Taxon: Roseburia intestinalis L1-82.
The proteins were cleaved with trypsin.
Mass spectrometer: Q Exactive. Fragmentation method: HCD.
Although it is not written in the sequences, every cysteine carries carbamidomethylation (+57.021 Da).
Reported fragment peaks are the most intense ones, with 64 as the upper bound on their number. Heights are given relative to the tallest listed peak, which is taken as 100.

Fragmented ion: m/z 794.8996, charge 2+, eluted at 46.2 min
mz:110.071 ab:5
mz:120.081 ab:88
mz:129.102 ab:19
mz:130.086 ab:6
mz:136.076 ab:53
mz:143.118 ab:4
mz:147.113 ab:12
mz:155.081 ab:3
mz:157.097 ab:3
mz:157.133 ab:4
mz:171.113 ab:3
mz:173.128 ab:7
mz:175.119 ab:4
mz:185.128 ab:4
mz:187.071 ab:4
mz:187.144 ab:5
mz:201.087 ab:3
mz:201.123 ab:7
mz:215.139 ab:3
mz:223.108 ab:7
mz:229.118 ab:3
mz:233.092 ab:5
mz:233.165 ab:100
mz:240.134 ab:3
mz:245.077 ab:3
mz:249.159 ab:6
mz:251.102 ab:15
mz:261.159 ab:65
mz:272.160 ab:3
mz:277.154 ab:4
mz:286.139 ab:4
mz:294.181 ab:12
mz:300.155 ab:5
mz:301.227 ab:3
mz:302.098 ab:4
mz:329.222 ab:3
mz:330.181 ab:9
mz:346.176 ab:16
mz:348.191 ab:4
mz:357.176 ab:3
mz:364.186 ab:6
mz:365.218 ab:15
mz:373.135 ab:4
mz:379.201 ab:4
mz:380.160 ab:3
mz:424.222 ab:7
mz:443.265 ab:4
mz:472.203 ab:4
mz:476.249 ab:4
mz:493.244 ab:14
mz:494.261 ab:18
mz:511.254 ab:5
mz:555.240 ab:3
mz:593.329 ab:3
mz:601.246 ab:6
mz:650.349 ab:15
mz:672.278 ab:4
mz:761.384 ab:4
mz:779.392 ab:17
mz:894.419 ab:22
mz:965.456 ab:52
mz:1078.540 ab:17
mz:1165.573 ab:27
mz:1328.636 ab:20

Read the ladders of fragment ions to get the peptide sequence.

The neutral mass calculated from the precursor m/z 794.8996 and charge 2+ is 1587.785 Da.

y series, C-terminal residue first, counted from water plus a proton (19.018):
y1 147.113: +128.095 = K
y2 294.181: +147.068 = F
y3 365.218: +71.037 = A
y4 494.261: +129.043 = E
y5 593.329: +99.068 = V
y6 650.349: +57.020 = G
y7 779.392: +129.043 = E
y8 894.419: +115.027 = D
y9 965.456: +71.037 = A
y10 1078.540: +113.084 = L/I
y11 1165.573: +87.033 = S
y12 1328.636: +163.063 = Y
Going from the last y ion to the whole peptide (MH+): 260.16 = a gap that could be F + L/I

Here is the b series, read from the N-terminus and starting from a proton (1.007):
b2 261.159: +260.152 = a gap that could be F + L/I
b3 424.222: +163.063 = Y
b4 511.254: +87.032 = S

These steps get as far as <gap 260.152>YSLADEGVEAFK, leaving the gaps open. Mass does not tell L from I, so L stands for either.

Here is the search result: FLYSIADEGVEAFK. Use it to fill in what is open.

260.152 Da is FL, whose residues add up to 260.152.
The whole peptide comes to 1587.782 Da, against 1587.785 measured.

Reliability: 0.99
Annotation: 147.113 [y1+], 294.181 [y2+], 365.218 [y3+], 494.261 [y4+], 593.329 [y5+], 650.349 [y6+], 779.392 [y7+], 894.419 [y8+], 965.456 [y9+], 1078.540 [y10+], 1165.573 [y11+], 1328.636 [y12+], 261.159 [b2+], 424.222 [b3+], 511.254 [b4+], 129.102 [y1-H2O+], 130.086 [y1-NH3+], 277.154 [y2-NH3+], 348.191 [y3-NH3+], 476.249 [y4-H2O+], 761.384 [y7-H2O+], 493.244 [b4-H2O+], 233.165 [a2+], 157.097 [int. GV], 157.133 [int. IA-CO], 173.128 [int. SI-CO], 185.128 [int. IA], 187.071 [int. AD], 201.087 [int. EA], 201.123 [int. SI], 223.108 [int. YS-CO], 229.118 [int. VE], 233.092 [int. YS-H2O], 245.077 [int. DE], 251.102 [int. YS], 272.160 [int. SIA], 286.139 [int. EGV], 300.155 [int. IAD], 302.098 [int. DEG], 346.176 [int. LYS-H2O], 357.176 [int. GVEA], 364.186 [int. LYS], 373.135 [int. ADEG], 120.081 [immonium F], 136.076 [immonium Y]